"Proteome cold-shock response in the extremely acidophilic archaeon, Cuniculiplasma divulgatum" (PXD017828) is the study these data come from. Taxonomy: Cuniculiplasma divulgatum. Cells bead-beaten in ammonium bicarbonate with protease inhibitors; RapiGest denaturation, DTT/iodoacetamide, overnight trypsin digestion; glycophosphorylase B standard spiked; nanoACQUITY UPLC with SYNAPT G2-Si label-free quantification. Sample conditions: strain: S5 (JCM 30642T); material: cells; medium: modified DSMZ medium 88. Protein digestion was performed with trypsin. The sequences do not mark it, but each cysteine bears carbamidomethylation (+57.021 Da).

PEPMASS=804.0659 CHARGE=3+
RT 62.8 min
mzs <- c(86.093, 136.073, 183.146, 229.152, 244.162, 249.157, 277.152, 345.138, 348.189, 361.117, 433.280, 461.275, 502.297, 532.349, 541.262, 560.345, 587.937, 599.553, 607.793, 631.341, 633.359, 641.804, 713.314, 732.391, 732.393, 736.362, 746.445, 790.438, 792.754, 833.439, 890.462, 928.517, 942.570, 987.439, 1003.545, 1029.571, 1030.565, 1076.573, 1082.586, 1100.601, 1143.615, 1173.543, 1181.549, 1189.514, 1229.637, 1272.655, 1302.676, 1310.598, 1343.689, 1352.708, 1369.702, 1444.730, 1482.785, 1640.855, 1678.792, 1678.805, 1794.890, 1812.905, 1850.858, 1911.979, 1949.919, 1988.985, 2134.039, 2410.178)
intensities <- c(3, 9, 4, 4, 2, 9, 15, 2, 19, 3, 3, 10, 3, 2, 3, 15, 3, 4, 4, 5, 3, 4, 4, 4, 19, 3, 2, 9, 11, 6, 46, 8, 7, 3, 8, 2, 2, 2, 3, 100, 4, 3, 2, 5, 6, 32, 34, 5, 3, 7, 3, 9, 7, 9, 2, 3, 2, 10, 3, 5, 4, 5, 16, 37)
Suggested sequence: YLALVGDPVTNEPIGTTEQNLK and a calcium ion in place of two protons (+37.947 Da), position not fixed by the fragments
Match confidence: strong, 90%
Also possible: n/a
Protein's organism: Cuniculiplasma divulgatum | Neutral mass: 2409.176 Da
Peak labels:
| m/z | ion |
|---|---|
| 136.073 | Imm-Y |
| 249.157 | a2 |
| 277.152 | b2 |
| 348.189 | b3 |
| 433.280 | a4 |
| 461.275 | b4 |
| 502.297 | y4 |
| 532.349 | a5 |
| 560.345 | b5 |
| 631.341 | y5 |
| 732.391 | y6 |
| 732.393 | b7 |
| 833.439 | y7 |
| 890.462 | y8 |
| 928.517 | b9 |
| 1003.545 | y9 |
| 1029.571 | b10 |
| 1082.586 | y10-H2O |
| 1100.601 | y10 |
| 1143.615 | b11 |
| 1310.598 | b12 |
| 1678.792 | y15 |
| 1678.805 | b16 |
| 1850.858 | y17 |
| 1949.919 | y18 |
| 2134.039 | y20 |
| 2410.178 | parent |